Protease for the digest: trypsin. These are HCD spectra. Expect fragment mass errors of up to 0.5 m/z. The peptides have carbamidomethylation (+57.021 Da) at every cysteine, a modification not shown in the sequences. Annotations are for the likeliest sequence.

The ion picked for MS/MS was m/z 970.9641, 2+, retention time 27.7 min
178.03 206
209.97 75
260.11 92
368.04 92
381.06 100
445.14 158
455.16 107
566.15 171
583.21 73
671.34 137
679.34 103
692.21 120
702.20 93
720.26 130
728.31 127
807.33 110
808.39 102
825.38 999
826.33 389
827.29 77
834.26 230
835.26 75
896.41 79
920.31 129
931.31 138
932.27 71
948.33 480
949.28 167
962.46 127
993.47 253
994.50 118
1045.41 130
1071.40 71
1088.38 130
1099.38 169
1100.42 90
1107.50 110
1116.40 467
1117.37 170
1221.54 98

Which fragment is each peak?
mz,ion
260.11,y2
445.14,y4
671.34,y6
728.31,y7
825.38,y8
896.41,y9
993.47,y10
1107.50,y11
1221.54,y12
368.04,b3
583.21,b5
720.26,b6
834.26,b7
948.33,b8
1045.41,b9
1116.40,b10
807.33,y8-18
566.15,b5-17
702.20,b6-18
931.31,b8-17
1099.38,b10-17
692.21,a6
920.31,a8
1088.38,a10
826.33,y8 13C
835.26,b7 13C
932.27,b8-17 13C
949.28,b8 13C
994.50,y10 13C
1100.42,b10-17 13C
1117.37,b10 13C

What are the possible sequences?
(pyro)-QQQQSHNNPAPGPEGQLK 99%